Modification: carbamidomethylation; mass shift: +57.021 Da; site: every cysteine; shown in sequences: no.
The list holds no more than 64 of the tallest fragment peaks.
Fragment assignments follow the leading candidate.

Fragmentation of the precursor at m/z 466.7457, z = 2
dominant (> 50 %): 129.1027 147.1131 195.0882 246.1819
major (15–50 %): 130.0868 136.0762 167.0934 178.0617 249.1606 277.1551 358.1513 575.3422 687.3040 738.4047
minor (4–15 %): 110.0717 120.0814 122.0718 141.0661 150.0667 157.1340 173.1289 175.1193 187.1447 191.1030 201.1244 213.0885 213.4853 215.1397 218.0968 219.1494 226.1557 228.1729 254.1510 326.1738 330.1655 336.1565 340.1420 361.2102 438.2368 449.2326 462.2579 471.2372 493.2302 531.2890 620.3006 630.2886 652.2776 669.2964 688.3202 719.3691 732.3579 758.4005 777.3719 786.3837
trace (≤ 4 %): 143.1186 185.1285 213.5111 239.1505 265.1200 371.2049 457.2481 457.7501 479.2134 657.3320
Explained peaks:
- y_1 +K, 147.11
- y_2 +V, 246.18
- y_3 +D, 361.21
- y_4 +T, 462.26
- y_5 +I, 575.34
- y_6 +Y, 738.40
- y_7++ +H, 438.24
- b_2 +GH, 195.09
- b_3 +Y, 358.15
- b_4 +I, 471.24
- b_7 +TDV, 786.38
- y_1-H2O, 129.10
- y_1-NH3, 130.09
- y_2-H2O, 228.17
- b_3-H2O, 340.14
- b_6-H2O, 669.30
- a_2, 167.09
- int IT-CO, 187.14
- int IT, 215.14
- int YI-CO, 249.16
- int YI, 277.16
- int ITD, 330.17
- int YITD, 493.23
- imm H, 110.07
- imm Y, 136.08
Assignment: GHYITDVK
Confidence: very high, 99%
Theoretical neutral mass: 931.4763 Da | Mass error: +0.6 ppm | Measured neutral mass: 931.477 Da

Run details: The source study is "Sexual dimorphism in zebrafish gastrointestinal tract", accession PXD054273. Species sampled: Danio rerio. The sample: material: gastrointestinal tract. Proteins were cut into peptides with trypsin. The mass spectrometer used was Q Exactive HF, with HCD as the fragmentation method.